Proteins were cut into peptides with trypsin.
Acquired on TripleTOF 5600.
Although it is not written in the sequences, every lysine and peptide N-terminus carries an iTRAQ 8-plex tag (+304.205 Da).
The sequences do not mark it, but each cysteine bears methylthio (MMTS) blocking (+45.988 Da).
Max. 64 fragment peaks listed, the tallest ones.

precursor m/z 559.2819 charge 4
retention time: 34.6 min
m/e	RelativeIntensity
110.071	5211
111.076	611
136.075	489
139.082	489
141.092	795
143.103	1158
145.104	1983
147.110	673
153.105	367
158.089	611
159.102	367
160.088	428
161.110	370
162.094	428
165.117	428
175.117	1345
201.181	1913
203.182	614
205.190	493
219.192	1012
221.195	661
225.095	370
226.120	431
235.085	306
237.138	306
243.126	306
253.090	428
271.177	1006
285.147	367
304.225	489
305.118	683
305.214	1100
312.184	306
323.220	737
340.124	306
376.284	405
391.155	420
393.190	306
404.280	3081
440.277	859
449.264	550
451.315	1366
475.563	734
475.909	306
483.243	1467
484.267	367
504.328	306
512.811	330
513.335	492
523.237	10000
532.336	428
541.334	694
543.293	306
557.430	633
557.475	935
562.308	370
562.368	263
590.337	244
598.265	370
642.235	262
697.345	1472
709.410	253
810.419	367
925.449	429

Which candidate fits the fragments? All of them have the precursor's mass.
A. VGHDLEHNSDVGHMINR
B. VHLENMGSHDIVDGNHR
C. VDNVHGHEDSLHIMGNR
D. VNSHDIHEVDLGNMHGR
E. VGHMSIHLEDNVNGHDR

VHLENMGSHDIVDGNHR, listed as B. b and y ions matched to peaks: 3 for A, 13 for B, 3 for C, 2 for D and 5 for E.

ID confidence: almost certain
Assignments: 110.071 imm H, 111.076 imm H isotope, 175.117 y1, 271.177 b2++, 305.214 intact tag, 312.184 y2, 340.124 internal SHD, 376.284 a1, 404.280 b1, 449.264 b5++, 475.563 b10+++, 483.243 y4, 513.335 a2, 523.237 y9-NH3++, 541.334 b2, 543.293 b7++, 598.265 y5, 697.345 y6, 810.419 y7, 925.449 y8